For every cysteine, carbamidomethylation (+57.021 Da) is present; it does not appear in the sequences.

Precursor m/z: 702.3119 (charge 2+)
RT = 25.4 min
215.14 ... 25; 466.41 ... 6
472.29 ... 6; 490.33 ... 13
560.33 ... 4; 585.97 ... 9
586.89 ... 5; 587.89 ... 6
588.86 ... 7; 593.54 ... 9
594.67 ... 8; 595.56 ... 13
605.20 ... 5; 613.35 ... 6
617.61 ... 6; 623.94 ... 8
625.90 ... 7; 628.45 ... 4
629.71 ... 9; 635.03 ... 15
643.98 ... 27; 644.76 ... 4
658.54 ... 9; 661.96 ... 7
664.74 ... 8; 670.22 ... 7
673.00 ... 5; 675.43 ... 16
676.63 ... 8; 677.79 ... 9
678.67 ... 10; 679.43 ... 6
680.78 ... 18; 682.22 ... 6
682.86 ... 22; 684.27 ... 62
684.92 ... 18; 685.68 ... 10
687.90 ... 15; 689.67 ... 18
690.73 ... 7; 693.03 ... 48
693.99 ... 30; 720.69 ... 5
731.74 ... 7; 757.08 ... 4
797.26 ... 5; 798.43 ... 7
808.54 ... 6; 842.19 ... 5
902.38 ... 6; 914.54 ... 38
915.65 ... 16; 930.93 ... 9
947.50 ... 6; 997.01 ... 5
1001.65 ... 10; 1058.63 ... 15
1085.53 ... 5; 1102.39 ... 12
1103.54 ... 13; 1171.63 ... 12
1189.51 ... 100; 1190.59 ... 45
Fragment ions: 215.14: y2, 560.33: y5, 914.54: y8, 1001.65: y9, 1058.63: y10, 490.33: b5, 1102.39: b10, 1189.51: b11, 595.56: b11²⁺, 643.98: b12²⁺, 472.29: b5-H2O, 1085.53: b10-NH3, 1171.63: b11-H2O, 693.03: parent-H2O²⁺, 915.65: y8 M+1, 1190.59: b11 M+1
Best hit: DTEGSPKEEESPV (confidence 0.99)
Modifications: none | Molecular formula: C57H90N14O27 | Calculated mass: 1402.6100 Da | Precursor error: -0.5 ppm | Share of listed intensity explained: 45% | Backbone bonds with an ion: 7 of 12

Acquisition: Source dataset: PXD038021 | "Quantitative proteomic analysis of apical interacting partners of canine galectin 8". The sample is from Canis lupus familiaris. Experimental condition: treatment: GST-galectin 8 pull-down; extract: apical biotinylation and two-step affinity purification. Digestion was done with trypsin. How were the spectra acquired? On LTQ Orbitrap Elite, using CID. Expect fragment mass errors of up to 0.5 m/z.